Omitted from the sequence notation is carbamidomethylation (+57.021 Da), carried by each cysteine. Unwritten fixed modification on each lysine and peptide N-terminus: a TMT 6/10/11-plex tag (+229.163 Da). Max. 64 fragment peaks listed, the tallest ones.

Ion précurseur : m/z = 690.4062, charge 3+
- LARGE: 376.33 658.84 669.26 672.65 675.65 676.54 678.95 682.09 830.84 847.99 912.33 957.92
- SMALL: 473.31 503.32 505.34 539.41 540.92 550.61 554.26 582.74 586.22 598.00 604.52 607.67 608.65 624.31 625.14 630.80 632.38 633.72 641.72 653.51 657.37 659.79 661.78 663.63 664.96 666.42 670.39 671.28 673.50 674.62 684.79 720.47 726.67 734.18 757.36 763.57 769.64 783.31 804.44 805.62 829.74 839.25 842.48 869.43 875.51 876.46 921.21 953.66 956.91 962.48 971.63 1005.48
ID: VVTQITVHSAEGLEK (confident)
Elemental formula: C86[13C]8H159N21[15N]2O28 | Mass error: +1.6 ppm | Explained intensity: 22% | Bonds covered: 9 of 14 | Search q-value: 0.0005 | Protein: Calpain-6 (Capn6, O35646) | Taxon: Mus musculus | Precursor neutral mass: 2068.197 Da
What each peak is: [(376.33, "y1"), (505.34, "y2"), (550.61, "y8^2+"), (554.26, "b8^2+"), (598.00, "b9^2+"), (633.72, "b10^2+"), (657.37, "b4"), (675.65, "y4"), (676.54, "y4 13C"), (726.67, "b12^2+"), (804.44, "y5"), (875.51, "y6"), (962.48, "y7")]

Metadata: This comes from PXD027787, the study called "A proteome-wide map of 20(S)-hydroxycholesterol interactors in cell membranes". Material from Mus musculus was analysed. Sample details: strain: NIH3T3; material: cell lysate; extract: biotinylated 20(S)-hydroxycholesterol probe pulldown; method: TMT6plex labelling, real-time search. Protease used: trypsin. Acquired with CID fragmentation. Low-resolution MS/MS; allow 0.5 m/z on fragment masses.